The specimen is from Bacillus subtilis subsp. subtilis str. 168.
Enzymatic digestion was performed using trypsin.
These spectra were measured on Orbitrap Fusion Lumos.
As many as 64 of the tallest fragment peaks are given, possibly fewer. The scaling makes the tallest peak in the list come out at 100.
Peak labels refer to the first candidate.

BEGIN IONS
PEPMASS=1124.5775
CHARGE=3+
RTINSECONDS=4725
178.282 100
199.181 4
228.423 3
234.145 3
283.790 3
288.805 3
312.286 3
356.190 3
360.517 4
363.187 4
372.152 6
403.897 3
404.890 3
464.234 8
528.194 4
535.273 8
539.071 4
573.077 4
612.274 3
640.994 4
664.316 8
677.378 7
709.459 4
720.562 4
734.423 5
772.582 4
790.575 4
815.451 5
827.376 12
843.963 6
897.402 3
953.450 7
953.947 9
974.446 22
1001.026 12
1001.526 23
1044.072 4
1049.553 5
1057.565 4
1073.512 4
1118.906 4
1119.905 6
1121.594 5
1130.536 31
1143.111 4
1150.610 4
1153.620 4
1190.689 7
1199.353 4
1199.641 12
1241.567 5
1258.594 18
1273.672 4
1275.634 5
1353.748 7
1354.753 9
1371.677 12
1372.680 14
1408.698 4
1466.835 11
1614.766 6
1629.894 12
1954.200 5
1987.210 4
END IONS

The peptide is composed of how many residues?
31 residues.

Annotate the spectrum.
199.181 [a2], 234.145 [y2], 363.187 [y3], 372.152 [internal-GANE], 464.234 [y4], 535.273 [y5], 664.316 [y6], 677.378 [b13(2+)], 709.459 [b7], 815.451 [b15(2+)], 827.376 [y7], 843.963 [b16(2+)], 953.450 [y17(2+)], 953.947 [y17(2+) isotope], 974.446 [y8], 1001.026 [b19(2+)], 1001.526 [b19(2+) isotope], 1057.565 [b20(2+)], 1073.512 [y9], 1118.906 [precursor-NH3(3+)], 1121.594 [b21(2+)], 1130.536 [y10], 1190.689 [b12], 1199.641 [b23(2+)], 1241.567 [y11-NH3], 1258.594 [y11], 1353.748 [b13], 1354.753 [b13 isotope], 1371.677 [y12], 1372.680 [y12 isotope], 1466.835 [b14], 1614.766 [y14], 1629.894 [b15]

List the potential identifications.
LLAQAVISGHSIYLYGANELQGVFYEATESK
Probability correct: 99%